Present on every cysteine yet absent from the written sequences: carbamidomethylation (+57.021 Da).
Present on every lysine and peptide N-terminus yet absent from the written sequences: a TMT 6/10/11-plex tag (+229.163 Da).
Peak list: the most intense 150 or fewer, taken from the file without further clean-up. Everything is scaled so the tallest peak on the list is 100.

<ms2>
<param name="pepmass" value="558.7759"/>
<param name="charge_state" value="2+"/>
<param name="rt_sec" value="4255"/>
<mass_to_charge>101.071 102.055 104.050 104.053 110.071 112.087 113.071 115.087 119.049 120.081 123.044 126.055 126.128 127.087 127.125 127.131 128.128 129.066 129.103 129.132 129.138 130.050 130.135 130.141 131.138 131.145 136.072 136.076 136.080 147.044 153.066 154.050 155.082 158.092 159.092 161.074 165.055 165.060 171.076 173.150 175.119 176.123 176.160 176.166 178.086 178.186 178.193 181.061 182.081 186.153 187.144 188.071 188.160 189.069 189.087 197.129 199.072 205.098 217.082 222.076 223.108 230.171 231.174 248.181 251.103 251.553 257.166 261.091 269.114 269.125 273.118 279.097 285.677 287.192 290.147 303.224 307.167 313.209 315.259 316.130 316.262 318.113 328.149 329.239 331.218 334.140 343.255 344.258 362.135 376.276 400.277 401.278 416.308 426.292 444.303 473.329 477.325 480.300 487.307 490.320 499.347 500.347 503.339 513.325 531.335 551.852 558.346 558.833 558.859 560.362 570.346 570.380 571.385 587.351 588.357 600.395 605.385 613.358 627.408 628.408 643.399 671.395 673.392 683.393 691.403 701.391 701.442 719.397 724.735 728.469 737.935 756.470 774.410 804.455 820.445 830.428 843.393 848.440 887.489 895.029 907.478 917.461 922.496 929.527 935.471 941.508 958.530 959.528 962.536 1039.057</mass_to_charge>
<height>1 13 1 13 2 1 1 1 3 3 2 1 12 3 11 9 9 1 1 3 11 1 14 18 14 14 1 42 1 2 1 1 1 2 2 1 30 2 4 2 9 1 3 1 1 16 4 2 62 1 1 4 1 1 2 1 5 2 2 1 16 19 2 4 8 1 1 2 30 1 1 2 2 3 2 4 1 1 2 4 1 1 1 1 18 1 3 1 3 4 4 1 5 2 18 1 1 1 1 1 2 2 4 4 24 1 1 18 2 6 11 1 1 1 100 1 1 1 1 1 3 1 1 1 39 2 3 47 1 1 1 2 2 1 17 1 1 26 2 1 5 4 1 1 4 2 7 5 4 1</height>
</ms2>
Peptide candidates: {"TLSGMESY": "almost certain"}
Modifications: only the fixed ones; Formula: C45[13C]4H78N9[15N]O17S; Monoisotopic mass: 1115.5372 Da; Precursor error: +0.1 ppm; Bonds covered: 7 of 7; From protein: T-complex protein 1 subunit delta (CCT4, P50991); Location: 442-449; Protein's organism: Homo sapiens; Observed mass: 1115.537 Da; Specificity: one end was not made by the enzyme; Order taken from the database: none
Fragment matches: 182.081 y1; 269.114 y2; 331.218 b1; 444.303 b2; 531.335 b3; 588.357 b4; 719.397 b5; 848.440 b6; 935.471 b7; 251.103 y2-H2O; 426.292 b2-H2O; 513.325 b3-H2O; 570.346 b4-H2O; 701.391 b5-H2O; 830.428 b6-H2O; 917.461 b7-H2O; 303.224 a1; 416.308 a2; 503.339 a3; 560.362 a4; 691.403 a5; 820.445 a6; 907.478 a7; 161.074 internal GM-CO; 189.069 internal GM; 189.087 internal ES-CO; 199.072 internal ES-H2O; 217.082 internal ES; 261.091 internal ME; 318.113 internal GME; 102.055 imm. E; 104.053 imm. M; 136.076 imm. Y; 230.171 tag ion; 126.128 reporter ion; 127.125 reporter ion; 127.131 reporter ion; 128.128 reporter ion; 129.132 reporter ion; 129.138 reporter ion; 130.135 reporter ion; 130.141 reporter ion; 131.138 reporter ion; 131.145 reporter ion; 231.174 tag ion+i

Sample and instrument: Organism(s): Homo sapiens. Micro-dissected arteriolar rings lysed in urea/thiourea/CHAPS buffer, FASP tryptic digestion, TMT 10-plex labelling, pooled, high-pH reverse-phase offline fractionation, low-pH nano-LC-MS/MS with data-dependent top-15 HCD on Orbitrap. enzyme=trypsin. The measurements used Q Exactive as the mass spectrometer and HCD for fragmentation.